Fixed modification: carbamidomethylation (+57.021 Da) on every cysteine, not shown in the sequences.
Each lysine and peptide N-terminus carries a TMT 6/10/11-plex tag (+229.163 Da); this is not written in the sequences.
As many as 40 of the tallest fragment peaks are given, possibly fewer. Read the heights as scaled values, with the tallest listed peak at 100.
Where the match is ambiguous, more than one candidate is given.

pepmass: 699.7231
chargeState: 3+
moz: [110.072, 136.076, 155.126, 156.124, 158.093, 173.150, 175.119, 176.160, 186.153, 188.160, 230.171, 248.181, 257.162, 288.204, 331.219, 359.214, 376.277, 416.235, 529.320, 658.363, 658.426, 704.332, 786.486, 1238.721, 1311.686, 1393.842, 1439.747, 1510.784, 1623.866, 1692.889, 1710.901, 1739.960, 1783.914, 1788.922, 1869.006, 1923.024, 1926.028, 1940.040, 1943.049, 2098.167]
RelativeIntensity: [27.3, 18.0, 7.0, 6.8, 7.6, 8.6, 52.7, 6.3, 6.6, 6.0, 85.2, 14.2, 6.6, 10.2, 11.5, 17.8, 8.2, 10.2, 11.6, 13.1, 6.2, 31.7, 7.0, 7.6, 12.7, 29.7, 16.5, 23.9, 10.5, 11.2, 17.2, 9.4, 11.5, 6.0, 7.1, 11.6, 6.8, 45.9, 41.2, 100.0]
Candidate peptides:
* ETEDYSKQALSLVR - 0.99
Elemental formula: C86[13C]8H155N21[15N]2O30 | Monoisotopic mass: 2096.1519 Da | Mass error: -2.1 ppm | Intensity explained: 49% | Protein match: Laminin subunit gamma-2 (LAMC2, Q13753) | Residues: 781-794 | Organism: Homo sapiens | Neutral mass: 2096.147 Da
Peak annotations: 136.08 imm(Y) | 158.09 y1-NH3 | 175.12 y1 | 230.17 intact tag | 257.16 y2-NH3 | 331.22 a1 | 359.21 b1 | 658.43 y6 | 704.33 b4 | 786.49 y7 | 1311.69 b7 | 1393.84 y10 | 1439.75 b8 | 1510.78 b9 | 1623.87 b10 | 1692.89 b11-H2O | 1710.90 b11

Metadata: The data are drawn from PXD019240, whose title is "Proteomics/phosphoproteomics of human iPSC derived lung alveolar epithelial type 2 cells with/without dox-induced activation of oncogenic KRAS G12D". Species of origin: Homo sapiens. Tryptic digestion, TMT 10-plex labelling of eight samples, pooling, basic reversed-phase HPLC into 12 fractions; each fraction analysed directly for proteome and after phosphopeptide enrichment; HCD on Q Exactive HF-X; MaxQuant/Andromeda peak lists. Digestion of the proteins employed trypsin. Instrument | Q Exactive HF-X. Fragments with a clear isotope pattern were recalculated as singly charged ions.